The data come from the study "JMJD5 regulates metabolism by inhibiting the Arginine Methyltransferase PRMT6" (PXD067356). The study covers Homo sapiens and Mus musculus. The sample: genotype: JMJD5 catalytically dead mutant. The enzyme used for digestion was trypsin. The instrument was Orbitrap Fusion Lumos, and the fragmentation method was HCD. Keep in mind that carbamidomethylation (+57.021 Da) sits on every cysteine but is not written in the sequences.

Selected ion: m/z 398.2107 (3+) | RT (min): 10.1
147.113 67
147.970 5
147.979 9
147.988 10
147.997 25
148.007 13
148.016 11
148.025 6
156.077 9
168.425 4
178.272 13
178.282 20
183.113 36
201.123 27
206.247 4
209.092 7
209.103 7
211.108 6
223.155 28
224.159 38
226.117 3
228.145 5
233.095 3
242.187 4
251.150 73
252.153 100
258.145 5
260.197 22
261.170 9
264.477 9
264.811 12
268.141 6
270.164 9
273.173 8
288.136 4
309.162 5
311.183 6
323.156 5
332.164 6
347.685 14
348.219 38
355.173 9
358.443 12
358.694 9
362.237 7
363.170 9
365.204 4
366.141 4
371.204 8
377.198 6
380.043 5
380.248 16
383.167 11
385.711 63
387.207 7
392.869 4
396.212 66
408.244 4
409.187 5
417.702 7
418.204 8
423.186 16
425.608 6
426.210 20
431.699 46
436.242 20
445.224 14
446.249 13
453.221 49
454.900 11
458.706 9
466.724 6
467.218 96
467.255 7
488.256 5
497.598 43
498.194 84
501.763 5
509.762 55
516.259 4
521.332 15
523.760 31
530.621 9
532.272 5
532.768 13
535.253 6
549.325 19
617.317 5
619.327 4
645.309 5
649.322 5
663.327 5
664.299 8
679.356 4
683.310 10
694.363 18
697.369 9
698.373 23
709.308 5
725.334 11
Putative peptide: (-17.03)-QRDDARHAIK - 0.99
PTMs: cyclisation to pyroglutamate on the N-terminus; Chemical formula: C49H81N19O16; Monoisotopic mass: 1191.6109 Da; Precursor error: -0.5 ppm; Bonds covered: 7 of 9; Observed mass: 1191.610 Da; Order taken from the database: Q1-R2, A5-R6
Ions assigned:
- 147.11: y1
- 242.19: y2-H2O
- 260.20: y2
- 268.14: b2
- 348.22: y6²⁺
- 355.17: a3
- 363.17: b6²⁺
- 365.20: int. ARH
- 366.14: b3-NH3
- 383.17: b3
- 423.19: b7-NH3²⁺
- 431.70: b7²⁺
- 436.24: int. ARHA
- 458.71: b8-NH3²⁺
- 467.22: b8²⁺
- 498.19: b4
- 523.76: b9²⁺
- 725.33: b6